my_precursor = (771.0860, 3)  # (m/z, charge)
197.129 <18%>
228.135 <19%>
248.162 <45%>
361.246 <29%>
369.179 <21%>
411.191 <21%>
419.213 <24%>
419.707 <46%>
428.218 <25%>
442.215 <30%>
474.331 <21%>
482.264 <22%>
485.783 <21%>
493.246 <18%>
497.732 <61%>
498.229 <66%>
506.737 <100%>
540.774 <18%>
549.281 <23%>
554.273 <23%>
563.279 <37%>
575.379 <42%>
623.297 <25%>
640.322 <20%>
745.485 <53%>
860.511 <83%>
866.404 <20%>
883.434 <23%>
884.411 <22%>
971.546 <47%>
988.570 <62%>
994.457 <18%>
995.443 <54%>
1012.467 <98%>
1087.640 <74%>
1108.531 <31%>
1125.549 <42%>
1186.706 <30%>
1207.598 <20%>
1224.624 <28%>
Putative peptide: not identified

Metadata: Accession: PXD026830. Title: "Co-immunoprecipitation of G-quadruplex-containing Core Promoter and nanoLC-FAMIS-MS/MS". The analysed material came from Homo sapiens. Experimental condition: strain: HEK293T; material: nuclear extract; extract: pull-down with biotinylated G4-containing core promoter DNA; treatment: vehicle (DMSO). Proteolysis: trypsin. Instrument = Orbitrap Exploris 480; fragmentation = HCD.